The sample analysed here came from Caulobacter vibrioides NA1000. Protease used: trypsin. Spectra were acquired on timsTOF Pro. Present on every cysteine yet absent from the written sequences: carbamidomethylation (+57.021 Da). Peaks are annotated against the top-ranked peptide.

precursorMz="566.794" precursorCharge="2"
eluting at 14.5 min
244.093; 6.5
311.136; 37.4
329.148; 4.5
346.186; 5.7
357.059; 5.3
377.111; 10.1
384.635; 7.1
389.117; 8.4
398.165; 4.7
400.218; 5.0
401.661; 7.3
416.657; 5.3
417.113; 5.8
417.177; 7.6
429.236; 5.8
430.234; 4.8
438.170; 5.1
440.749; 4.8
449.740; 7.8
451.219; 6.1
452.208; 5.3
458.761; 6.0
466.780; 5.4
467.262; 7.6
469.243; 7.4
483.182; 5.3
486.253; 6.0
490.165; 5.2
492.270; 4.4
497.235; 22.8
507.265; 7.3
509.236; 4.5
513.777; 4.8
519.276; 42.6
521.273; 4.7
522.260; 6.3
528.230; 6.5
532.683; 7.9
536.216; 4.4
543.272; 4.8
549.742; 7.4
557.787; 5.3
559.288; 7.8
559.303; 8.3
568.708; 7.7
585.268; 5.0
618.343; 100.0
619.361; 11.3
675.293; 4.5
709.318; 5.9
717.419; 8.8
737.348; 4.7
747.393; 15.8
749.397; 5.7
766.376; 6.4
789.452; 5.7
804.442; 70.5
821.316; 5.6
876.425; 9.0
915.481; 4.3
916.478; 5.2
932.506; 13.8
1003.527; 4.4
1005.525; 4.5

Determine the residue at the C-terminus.
K, lysine.

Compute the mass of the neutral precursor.
First m/z − 1.00728, then × 2: 1131.573 Da.

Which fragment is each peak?
519.276 is y5; 618.343 is y6 +V; 717.419 is y7 +V; 804.442 is y8 +S; 932.506 is y9 +Q; 1003.527 is y10 +A; 329.148 is b3 +EAQ; 400.218 is y4-18; 915.481 is y9-17; 311.136 is b3-18; 398.165 is b4-18; 497.235 is b5-18; 557.787 is precursor-18^2+; 429.236 is int. VVTE

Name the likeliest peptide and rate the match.
EAQSVVTEAAK
Match confidence: secure, 99%
Runners-up: none close